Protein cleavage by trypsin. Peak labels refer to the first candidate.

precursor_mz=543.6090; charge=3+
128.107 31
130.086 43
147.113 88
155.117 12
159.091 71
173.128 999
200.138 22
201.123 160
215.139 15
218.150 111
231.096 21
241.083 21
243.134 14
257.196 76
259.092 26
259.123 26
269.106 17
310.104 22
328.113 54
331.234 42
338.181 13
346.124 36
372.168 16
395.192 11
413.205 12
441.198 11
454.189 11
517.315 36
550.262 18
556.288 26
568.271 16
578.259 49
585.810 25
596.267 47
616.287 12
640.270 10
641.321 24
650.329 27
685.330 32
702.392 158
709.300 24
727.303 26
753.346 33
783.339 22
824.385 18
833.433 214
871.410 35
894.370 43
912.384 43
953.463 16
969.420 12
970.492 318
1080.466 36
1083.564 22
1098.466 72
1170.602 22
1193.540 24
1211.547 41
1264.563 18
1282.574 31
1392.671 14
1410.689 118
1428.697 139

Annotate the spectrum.
147.113  y1
218.150  y2
331.234  y3
517.315  y4
702.392  y6
833.433  y7
970.492  y8
1170.602  y10
585.810  y10++
650.329  y11++
1428.697  y12
201.123  b2
130.086  y1-NH3
200.138  y2-H2O
953.463  y8-NH3
1410.689  y12-H2O
441.198  b4-H2O
173.128  a2
215.139  internal-LE-CO
231.096  internal-EE-CO
241.083  internal-EE-H2O
243.134  internal-LE
259.092  internal-EE
269.106  internal-HM
328.113  internal-EES-H2O
338.181  internal-SIH
346.124  internal-EES
372.168  internal-GQW
454.189  internal-HMGQ
159.091  imm. W

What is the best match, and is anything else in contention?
{"SLEESIHMGQWLAK": 0.99}
Looks chimeric with: NTWEFFSR (2+), giving y4 556.288, y5 685.330, y6 871.410, b7 912.384